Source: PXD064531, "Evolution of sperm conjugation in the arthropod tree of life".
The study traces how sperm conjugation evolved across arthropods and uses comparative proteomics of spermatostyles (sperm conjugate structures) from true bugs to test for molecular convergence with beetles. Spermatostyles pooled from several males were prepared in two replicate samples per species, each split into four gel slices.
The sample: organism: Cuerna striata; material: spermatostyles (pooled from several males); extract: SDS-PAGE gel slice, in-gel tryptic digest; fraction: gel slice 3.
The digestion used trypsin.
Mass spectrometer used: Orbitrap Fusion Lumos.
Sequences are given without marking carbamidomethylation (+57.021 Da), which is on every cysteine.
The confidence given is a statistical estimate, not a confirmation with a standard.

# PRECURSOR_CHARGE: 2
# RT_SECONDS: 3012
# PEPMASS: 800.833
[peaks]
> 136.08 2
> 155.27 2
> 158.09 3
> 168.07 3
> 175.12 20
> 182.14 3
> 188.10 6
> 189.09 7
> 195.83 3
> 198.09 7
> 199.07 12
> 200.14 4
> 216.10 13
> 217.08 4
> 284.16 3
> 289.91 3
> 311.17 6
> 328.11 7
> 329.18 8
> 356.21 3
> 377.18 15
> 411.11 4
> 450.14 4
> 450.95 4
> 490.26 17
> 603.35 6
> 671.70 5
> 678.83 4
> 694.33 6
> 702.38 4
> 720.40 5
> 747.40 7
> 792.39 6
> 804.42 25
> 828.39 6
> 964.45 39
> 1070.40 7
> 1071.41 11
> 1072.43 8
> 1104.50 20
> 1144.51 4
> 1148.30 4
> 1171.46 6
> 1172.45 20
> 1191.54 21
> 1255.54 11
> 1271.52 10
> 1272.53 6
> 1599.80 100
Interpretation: DTESGM[Oxidation]CGGSIISDR
Posterior probability: 99%
Formula: C60H101N19O28S2
Share of listed intensity explained: 43%
Bonds covered: 9 of 14
Measured neutral mass: 1599.651 Da
Stretches of unproven order: D1-T2, S4-M6, G9-S10, S13-D14
Assigned peaks: 175.12 is y1, 377.18 is y3, 490.26 is y4, 603.35 is y5, 747.40 is y7, 804.42 is y8, 964.45 is y9, 1255.54 is y12, 217.08 is b2, 158.09 is y1-NH3, 1104.50 is y11-CH4SO, 1191.54 is y12-CH4SO, 199.07 is b2-H2O, 328.11 is b3-H2O, 189.09 is a2